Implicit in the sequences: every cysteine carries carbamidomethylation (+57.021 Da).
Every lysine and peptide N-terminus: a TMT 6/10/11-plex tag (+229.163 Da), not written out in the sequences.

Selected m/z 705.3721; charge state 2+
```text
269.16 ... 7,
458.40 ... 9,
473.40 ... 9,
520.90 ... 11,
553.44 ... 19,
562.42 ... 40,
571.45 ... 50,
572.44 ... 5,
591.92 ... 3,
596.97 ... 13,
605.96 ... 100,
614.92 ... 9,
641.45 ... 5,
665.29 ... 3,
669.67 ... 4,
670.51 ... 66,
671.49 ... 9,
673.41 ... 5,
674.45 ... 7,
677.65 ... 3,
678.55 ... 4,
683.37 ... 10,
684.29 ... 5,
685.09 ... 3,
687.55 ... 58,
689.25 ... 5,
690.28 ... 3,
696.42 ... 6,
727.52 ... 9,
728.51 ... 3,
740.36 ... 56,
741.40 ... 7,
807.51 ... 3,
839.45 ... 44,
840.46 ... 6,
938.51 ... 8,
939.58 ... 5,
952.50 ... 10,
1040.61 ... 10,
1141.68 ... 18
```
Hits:
- EVIVGPDTTSY, probability 99%
Modifications: only the fixed ones
Formula: C60[13C]4H101N12[15N]O22
Monoisotopic mass: 1408.7289 Da
Precursor error: +0.6 ppm
Explained intensity: 55%
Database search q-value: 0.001
Source protein: Tenascin (Tnc, Q80YX1)
Precursor neutral mass: 1408.730 Da
Termini: one end was not made by the enzyme
Residues whose order the peaks leave open: E1-V2, P6-D7, S10-Y11
Fragment matches: y2 269.16; b2 458.40; b3-H2O 553.44; b3 571.45; b3 iso1 572.44; y6-H2O 665.29; b4 670.51; b4 iso1 671.49; y6 683.37; y6 iso1 684.29; parent-H2O(2+) 696.42; b5 727.52; b5 iso1 728.51; y7 740.36; y7 iso1 741.40; b6-NH3 807.51; y8 839.45; y8 iso1 840.46; b7 939.58; y9 952.50; b8 1040.61; b9 1141.68

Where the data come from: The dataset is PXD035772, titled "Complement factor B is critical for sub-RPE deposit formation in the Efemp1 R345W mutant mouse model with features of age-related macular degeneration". The sample derives from Mus musculus. Digest: trypsin. Measured on Orbitrap Fusion Lumos (CID). The fragment scans are low resolution (about ±0.5 m/z).